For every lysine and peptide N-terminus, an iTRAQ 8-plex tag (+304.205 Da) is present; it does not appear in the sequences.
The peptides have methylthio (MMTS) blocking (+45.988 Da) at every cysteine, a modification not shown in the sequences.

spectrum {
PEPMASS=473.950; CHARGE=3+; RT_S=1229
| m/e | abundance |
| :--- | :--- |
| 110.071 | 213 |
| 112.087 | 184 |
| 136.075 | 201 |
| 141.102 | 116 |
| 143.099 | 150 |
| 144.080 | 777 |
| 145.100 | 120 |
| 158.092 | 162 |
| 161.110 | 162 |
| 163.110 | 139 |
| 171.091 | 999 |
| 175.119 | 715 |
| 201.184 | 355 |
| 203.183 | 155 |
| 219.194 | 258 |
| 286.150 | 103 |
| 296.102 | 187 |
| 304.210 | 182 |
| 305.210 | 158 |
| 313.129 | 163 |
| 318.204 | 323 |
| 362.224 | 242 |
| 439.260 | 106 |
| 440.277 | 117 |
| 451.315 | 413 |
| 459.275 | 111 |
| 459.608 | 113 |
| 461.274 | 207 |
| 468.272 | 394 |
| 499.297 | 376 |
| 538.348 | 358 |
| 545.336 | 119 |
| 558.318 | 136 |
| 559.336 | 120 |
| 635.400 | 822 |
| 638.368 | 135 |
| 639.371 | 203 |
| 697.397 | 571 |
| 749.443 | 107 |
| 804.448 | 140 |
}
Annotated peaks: 112.087 = immonium R-NH3 | 136.075 = immonium Y | 158.092 = y1-NH3 | 175.119 = y1 | 286.150 = y2-NH3 | 305.210 = intact tag | 362.224 = b3++ | 440.277 = a1 | 461.274 = b5++ | 468.272 = b1 | 499.297 = y4 | 559.336 = b7++ | 697.397 = y6
Call: YVRPTPVQR [near certain]
Mods: only the fixed ones
Observed mass: 1418.828 Da
Order not fixed by the main ion series: V2-R3, P4-T5, P6-V7

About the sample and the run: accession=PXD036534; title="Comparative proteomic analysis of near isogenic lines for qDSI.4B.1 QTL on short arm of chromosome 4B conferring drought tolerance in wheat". Sample origin: Triticum aestivum. The sample: strain: near-isogenic line pair qDSI.4B.1-8; material: flag leaf; time: 7 days after anthesis; fraction: 8. Protease: trypsin. The instrument in this experiment was Q Exactive HF.